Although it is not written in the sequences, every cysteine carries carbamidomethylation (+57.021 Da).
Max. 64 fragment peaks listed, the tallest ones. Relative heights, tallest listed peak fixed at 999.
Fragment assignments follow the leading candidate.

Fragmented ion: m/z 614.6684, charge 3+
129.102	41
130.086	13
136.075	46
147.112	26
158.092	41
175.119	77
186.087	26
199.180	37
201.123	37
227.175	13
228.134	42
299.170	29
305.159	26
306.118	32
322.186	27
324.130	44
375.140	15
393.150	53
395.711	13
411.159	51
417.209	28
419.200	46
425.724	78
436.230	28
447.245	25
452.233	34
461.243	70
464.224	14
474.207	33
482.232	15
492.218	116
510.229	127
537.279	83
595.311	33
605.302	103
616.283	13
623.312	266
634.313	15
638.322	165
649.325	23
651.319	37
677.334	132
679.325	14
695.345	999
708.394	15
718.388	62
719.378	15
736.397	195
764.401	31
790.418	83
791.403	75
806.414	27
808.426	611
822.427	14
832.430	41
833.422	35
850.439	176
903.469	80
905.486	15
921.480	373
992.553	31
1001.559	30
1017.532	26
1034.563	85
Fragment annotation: 175.119 is y1 +R | 322.186 is y2 +F | 436.230 is y3 +N | 537.279 is y4 +T | 638.322 is y5 +T | 695.345 is y6 +G | 808.426 is y7 +I | 992.553 is y9 +AL | 324.130 is b3 +EGH | 411.159 is b4 +S | 510.229 is b5 +V | 623.312 is b6 +L | 736.397 is b7 +I | 850.439 is b8 +N | 425.724 is b8++ | 921.480 is b9 +A | 461.243 is b9++ | 1034.563 is b10 +L | 158.092 is y1-NH3 | 305.159 is y2-NH3 | 419.200 is y3-NH3 | 677.334 is y6-H2O | 790.418 is y7-H2O | 791.403 is y7-NH3 | 395.711 is y7-H2O++ | 306.118 is b3-H2O | 393.150 is b4-H2O | 492.218 is b5-H2O | 605.302 is b6-H2O | 718.388 is b7-H2O | 832.430 is b8-H2O | 833.422 is b8-NH3 | 417.209 is b8-NH3++ | 903.469 is b9-H2O | 452.233 is b9-H2O++ | 1017.532 is b10-NH3 | 482.232 is a5 | 186.087 is int. NA | 199.180 is int. LI-CO | 227.175 is int. LI | 228.134 is int. IN | 299.170 is int. INA
Rank 1: EGHSVLINALIGTTNFR (firm)
Mods: none
Chemical formula: C81H132N24O25
Theoretical neutral mass: 1840.9795 Da
Precursor mass error: +2.1 ppm
Bond coverage: 14 of 16
Measured neutral mass: 1840.983 Da
Residues whose order the peaks leave open: E1-H3

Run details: The sample comes from Mytilus edulis. Sample details: material: digestive gland mitochondria; extract: phosphoprotein enrichment; treatment: normoxic control. Enzymatic digestion was performed using trypsin. Mass spectrometer used: Q Exactive.